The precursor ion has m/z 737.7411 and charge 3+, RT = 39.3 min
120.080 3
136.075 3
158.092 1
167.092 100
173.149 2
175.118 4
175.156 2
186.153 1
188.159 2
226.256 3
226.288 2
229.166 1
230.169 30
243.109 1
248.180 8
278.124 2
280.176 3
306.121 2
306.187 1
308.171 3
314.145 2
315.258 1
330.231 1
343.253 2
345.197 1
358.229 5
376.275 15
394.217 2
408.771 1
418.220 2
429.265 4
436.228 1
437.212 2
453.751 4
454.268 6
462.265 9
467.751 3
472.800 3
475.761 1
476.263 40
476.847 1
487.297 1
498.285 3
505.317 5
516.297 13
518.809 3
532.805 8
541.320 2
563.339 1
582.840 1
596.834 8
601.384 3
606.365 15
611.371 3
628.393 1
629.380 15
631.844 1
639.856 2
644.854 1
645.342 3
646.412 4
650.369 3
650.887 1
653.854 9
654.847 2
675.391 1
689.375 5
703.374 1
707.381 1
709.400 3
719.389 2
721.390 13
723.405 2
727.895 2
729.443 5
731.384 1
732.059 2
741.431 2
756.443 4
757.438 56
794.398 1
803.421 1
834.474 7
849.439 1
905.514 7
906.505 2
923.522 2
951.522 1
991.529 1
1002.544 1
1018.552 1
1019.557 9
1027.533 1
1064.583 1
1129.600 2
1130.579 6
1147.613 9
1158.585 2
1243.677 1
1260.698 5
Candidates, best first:
#1 [TMT6plex]-QASIQH[Carbamidomethyl]IQNAIDTEK[TMT6plex], probability 90%
Calculated monoisotopic mass: 2210.2061 Da; Error: -2.1 ppm; Backbone bonds with an ion: 14 of 14; Protein match: ATP synthase peripheral stalk subunit b, mitochondrial (ATP5PB, P24539); Residues: 140-154; Observed mass: 2210.201 Da; Residues whose order the peaks leave open: none
Interpreted peaks: 230.169 is whole tag, 243.109 is internal-QN, 280.176 is internal-H[Carbamidomethyl]I-CO, 308.171 is internal-H[Carbamidomethyl]I, 314.145 is internal-QNA, 330.231 is a1, 358.229 is b1, 376.275 is y1, 429.265 is b2, 436.228 is internal-IQH[Carbamidomethyl], 467.751 is b6-NH3++, 476.263 is b6++, 498.285 is b3-H2O, 505.317 is y2, 516.297 is b3, 532.805 is b7++, 596.834 is b8++, 601.384 is a4, 606.365 is y3, 611.371 is b4-H2O, 629.380 is b4, 644.854 is b9-H2O++, 645.342 is b9-NH3++, 653.854 is b9++, 689.375 is b10++, 703.374 is y4-H2O, 721.390 is y4, 727.895 is y10++, 729.443 is a5, 732.059 is prec-NH3+++, 757.438 is b5, 834.474 is y5, 905.514 is y6, 923.522 is a6, 951.522 is b6, 1019.557 is y7, 1129.600 is y8-H2O, 1130.579 is y8-NH3, 1147.613 is y8, 1243.677 is y9-NH3, 1260.698 is y9

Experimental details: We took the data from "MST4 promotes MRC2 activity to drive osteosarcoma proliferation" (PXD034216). Source organism: Homo sapiens. Sample details: strain: SaOS-2; material: osteosarcoma cells; tmt mix: MST4 overexpression and empty vector control, three replicates each. Proteins were cut into peptides with trypsin. Instrument: Orbitrap Fusion (fragmentation by HCD).